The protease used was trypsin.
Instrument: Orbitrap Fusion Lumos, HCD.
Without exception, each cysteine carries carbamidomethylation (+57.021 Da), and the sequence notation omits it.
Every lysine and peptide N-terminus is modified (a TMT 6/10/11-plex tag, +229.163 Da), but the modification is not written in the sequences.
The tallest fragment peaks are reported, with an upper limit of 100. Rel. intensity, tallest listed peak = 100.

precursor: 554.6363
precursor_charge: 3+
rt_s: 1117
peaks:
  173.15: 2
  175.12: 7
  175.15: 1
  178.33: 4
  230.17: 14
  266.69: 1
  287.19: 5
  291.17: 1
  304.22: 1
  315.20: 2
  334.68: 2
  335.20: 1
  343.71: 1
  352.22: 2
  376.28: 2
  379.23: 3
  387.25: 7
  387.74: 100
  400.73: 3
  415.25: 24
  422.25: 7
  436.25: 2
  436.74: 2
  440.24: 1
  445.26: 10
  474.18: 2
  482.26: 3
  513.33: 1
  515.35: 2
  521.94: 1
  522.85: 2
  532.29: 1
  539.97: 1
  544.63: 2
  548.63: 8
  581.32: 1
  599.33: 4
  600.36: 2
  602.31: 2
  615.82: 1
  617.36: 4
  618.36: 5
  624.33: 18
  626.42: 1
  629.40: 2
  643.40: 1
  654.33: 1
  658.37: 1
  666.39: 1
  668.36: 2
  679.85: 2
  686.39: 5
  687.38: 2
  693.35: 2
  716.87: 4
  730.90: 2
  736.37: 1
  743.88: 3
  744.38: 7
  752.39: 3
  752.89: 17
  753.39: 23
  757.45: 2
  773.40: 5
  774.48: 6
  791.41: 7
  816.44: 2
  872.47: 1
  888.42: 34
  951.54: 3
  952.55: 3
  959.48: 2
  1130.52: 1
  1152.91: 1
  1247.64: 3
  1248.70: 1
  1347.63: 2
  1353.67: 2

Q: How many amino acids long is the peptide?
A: 12 residues.

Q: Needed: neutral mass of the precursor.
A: The calculation (m/z − 1.00728) × 3 returns 1660.887 Da.

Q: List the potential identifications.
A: GQPSSSN(+0.98)AGNKR [0.99]

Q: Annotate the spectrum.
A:
175.12,y1
266.69,y2^2+
352.22,y4^2+
774.48,y5
387.74,y5^2+
445.26,y6^2+
532.29,y8^2+
1247.64,y10
624.33,y10^2+
287.19,b1
415.25,b2
599.33,b4
773.40,b6
888.42,b7
1130.52,b10
744.38,b11^2+
515.35,y2-NH3
629.40,y3-NH3
315.20,y3-NH3^2+
343.71,y4-NH3^2+
757.45,y5-NH3
379.23,y5-NH3^2+
872.47,y6-NH3
436.74,y6-NH3^2+
615.82,y10-NH3^2+
679.85,y11-NH3^2+
581.32,b4-H2O
668.36,b5-H2O
387.25,a2
548.63,precursor-H2O^3+
474.18,internal PSSSN(+0.98)
600.36,internal AGNK
230.17,whole tag

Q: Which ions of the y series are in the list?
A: y1, y2, y4, y5, y6, y8 and y10.